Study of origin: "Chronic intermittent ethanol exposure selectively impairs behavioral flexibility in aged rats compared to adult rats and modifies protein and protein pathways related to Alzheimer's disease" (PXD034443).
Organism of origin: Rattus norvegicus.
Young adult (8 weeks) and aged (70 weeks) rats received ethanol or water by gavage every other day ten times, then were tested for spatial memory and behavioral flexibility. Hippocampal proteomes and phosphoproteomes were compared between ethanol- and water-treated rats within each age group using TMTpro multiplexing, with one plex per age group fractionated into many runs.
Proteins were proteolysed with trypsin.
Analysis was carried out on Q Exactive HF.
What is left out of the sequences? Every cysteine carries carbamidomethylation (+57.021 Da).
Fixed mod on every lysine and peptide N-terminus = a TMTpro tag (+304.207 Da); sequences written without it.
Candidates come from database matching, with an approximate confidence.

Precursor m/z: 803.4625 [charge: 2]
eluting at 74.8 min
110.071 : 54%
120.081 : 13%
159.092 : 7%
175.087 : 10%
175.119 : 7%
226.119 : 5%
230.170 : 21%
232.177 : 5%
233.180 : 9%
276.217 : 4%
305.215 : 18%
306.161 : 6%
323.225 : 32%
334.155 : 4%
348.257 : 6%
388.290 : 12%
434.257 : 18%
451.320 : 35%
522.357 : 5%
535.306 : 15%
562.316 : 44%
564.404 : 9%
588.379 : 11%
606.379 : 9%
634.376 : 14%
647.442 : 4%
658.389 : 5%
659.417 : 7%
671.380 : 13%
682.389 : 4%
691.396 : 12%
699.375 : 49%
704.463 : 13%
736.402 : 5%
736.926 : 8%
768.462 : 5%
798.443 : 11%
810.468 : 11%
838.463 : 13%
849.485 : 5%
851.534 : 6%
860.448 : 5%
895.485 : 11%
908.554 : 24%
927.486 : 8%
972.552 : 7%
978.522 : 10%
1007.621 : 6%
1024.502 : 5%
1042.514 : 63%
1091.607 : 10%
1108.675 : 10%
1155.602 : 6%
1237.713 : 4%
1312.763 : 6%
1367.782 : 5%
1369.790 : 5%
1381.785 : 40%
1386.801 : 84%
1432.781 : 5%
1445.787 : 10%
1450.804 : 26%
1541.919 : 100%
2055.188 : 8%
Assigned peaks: {"120.081": "F immonium", "305.215": "tag ion", "434.257": "b1", "451.320": "y1", "535.306": "b2", "564.404": "y2", "606.379": "a3", "634.376": "b3", "647.442": "y3-CH4SO", "691.396": "b4", "704.463": "y4-CH4SO", "768.462": "y4", "810.468": "a5", "838.463": "b5", "851.534": "y5-CH4SO", "895.485": "b6", "908.554": "y6-CH4SO", "972.552": "y6", "978.522": "b7-CH4SO", "1007.621": "y7-CH4SO", "1024.502": "b7-H2O", "1042.514": "b7", "1091.607": "b8-CH4SO", "1108.675": "y8-CH4SO", "1155.602": "b8"}
Best match: ETVGFGM[+15.9949]LK (prob. 99%)
PTMs: oxidation on M7 | Molecular formula: C60[13C]14H122N12[15N]4O20S | Calculated mass: 1604.9093 Da | Precursor mass error: +0.7 ppm | Cleavages seen: 8 of 8 | Protein's organism: Rattus norvegicus | Measured neutral mass: 1604.910 Da